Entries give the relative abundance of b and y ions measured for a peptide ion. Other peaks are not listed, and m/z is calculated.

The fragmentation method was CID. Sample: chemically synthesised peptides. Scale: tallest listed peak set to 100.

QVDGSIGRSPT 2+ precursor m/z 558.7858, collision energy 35
217.118 20 y(2)
228.134 28 b(2)
304.150 12 y(3)
343.161 15 b(3)
359.198 3 y(7)++
387.709 3 y(8)++
400.183 4 b(4)
407.214 1 b(8)++
445.222 2 y(9)++
450.730 8 b(9)++
460.251 10 y(4)
487.215 14 b(5)
494.757 4 y(10)++
499.257 42 b(10)++
517.273 80 y(5)
600.299 19 b(6)
630.357 24 y(6)
657.320 3 b(7)
717.389 11 y(7)
774.410 25 y(8)
813.421 25 b(8)
889.437 100 y(9)
900.453 40 b(9)
997.506 1 b(10)

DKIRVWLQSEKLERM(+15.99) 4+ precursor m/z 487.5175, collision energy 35
166.053 1 y(1)
226.102 6 y(3)++
244.129 2 b(2)
282.644 4 y(4)++
322.154 3 y(2)
346.692 4 y(5)++
357.213 2 b(3)
399.735 3 b(6)++
411.213 2 y(6)++
445.896 3 y(10)+++
451.197 13 y(3)
454.729 55 y(7)++
456.277 6 b(7)++
461.930 3 b(11)+++
478.919 45 y(11)+++
513.314 2 b(4)
518.758 7 y(8)++
520.306 4 b(8)++
530.952 11 y(12)+++
542.638 1 b(13)+++
563.822 5 b(9)++
564.281 24 y(4)
568.647 100 y(13)+++
575.300 10 y(9)++
594.672 3 b(14)+++
611.345 4 y(14)+++
612.383 2 b(5)
628.343 6 b(10)++
668.340 3 y(10)++
692.376 5 y(5)
717.874 2 y(11)++
798.462 1 b(6)

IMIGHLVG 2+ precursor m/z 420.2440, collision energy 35
175.108 2 y(2)
245.132 38 b(2)
298.182 2 y(6)++
333.194 2 b(6)++
358.216 5 b(3)
363.702 2 y(7)++
382.728 48 b(7)++
482.272 14 y(5)
552.296 2 b(5)
595.356 100 y(6)
665.380 5 b(6)
726.397 9 y(7)
764.449 2 b(7)